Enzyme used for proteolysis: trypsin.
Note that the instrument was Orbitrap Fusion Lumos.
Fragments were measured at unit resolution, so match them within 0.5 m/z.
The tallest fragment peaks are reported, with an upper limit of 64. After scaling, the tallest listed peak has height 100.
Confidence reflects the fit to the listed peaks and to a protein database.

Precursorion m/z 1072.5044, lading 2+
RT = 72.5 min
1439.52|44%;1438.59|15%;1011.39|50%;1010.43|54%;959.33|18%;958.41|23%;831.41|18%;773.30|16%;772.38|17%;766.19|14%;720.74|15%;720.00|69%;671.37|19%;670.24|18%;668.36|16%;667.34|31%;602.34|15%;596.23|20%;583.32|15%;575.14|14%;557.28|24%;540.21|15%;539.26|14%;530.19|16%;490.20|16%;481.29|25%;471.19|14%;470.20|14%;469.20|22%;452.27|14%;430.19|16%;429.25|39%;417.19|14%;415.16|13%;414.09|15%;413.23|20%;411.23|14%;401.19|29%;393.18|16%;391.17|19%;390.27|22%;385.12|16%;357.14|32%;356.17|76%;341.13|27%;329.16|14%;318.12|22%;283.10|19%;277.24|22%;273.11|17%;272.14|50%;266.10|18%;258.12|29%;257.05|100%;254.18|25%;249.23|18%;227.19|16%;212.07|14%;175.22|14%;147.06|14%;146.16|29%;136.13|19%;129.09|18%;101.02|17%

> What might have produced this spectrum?
GLTMSSEPPAYPFVADYNGK (prob. 99%)

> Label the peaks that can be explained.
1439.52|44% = unassigned;1438.59|15% = y13;1011.39|50% = unassigned;1010.43|54% = y9;959.33|18% = unassigned;958.41|23% = unassigned;831.41|18% = unassigned;773.30|16% = unassigned;772.38|17% = unassigned;766.19|14% = unassigned;720.74|15% = unassigned;720.00|69% = y13++;671.37|19% = y12++;670.24|18% = unassigned;668.36|16% = y6 13C;667.34|31% = y6;602.34|15% = unassigned;596.23|20% = y5;583.32|15% = unassigned;575.14|14% = unassigned;557.28|24% = unassigned;540.21|15% = unassigned;539.26|14% = unassigned;530.19|16% = unassigned;490.20|16% = b5;481.29|25% = y4;471.19|14% = unassigned;470.20|14% = unassigned;469.20|22% = unassigned;452.27|14% = unassigned;430.19|16% = unassigned;429.25|39% = unassigned;417.19|14% = unassigned;415.16|13% = unassigned;414.09|15% = unassigned;413.23|20% = unassigned;411.23|14% = unassigned;401.19|29% = unassigned;393.18|16% = unassigned;391.17|19% = unassigned;390.27|22% = unassigned;385.12|16% = b4-H2O;357.14|32% = unassigned;356.17|76% = unassigned;341.13|27% = unassigned;329.16|14% = unassigned;318.12|22% = y3;283.10|19% = unassigned;277.24|22% = unassigned;273.11|17% = unassigned;272.14|50% = b3;266.10|18% = unassigned;258.12|29% = unassigned;257.05|100% = unassigned;254.18|25% = b3-H2O;249.23|18% = unassigned;227.19|16% = unassigned;212.07|14% = unassigned;175.22|14% = unassigned;147.06|14% = y1;146.16|29% = unassigned;136.13|19% = imm. Y;129.09|18% = y1-H2O;101.02|17% = unassigned